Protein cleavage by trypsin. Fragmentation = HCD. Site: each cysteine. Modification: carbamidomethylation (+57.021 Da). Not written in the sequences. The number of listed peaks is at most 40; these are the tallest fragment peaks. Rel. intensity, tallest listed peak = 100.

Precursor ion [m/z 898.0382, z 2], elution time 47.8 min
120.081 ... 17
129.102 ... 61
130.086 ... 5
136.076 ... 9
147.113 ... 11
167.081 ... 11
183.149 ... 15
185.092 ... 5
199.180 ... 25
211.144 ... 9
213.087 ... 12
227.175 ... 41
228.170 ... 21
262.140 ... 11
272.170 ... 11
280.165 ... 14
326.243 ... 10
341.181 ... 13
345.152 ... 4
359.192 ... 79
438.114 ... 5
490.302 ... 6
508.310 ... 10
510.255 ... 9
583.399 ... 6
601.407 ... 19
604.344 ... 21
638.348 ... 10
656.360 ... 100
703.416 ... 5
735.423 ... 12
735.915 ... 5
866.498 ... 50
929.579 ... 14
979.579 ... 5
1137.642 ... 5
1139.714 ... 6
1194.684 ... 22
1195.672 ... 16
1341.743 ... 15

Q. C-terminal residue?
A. K (lysine).

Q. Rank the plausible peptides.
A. LLVKFGSAIPIPSLPDK
Confidence: 0.99

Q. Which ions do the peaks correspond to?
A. 147.113 y1+; 262.140 y2+; 359.192 y3+; 656.360 y6+; 866.498 y8+; 979.579 y9+; 1137.642 y11+; 1194.684 y12+; 1341.743 y13+; 735.423 y14++; 227.175 b2+; 326.243 b3+; 601.407 b5+; 929.579 b9+; 1139.714 b11+; 129.102 y1-H2O+; 130.086 y1-NH3+; 341.181 y3-H2O+; 638.348 y6-H2O+; 583.399 b5-H2O+; 199.180 a2+; 167.081 int. PS-H2O; 183.149 int. IP-CO; 185.092 int. PS; 211.144 int. IP; 213.087 int. PD; 228.170 int. VK; 508.310 int. PIPSL; 510.255 int. PSLPD; 120.081 F immonium

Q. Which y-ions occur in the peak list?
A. y1, y2, y3, y6, y8, y9, y11, y12, y13 and y14.

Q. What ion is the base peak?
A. m/z 656.360 is identified as y6+, representing the last 6 residues (PSLPDK), charge 1+.

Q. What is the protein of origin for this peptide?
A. Sorting nexin-9 (SNX9, Q9Y5X1), residues 297 to 313.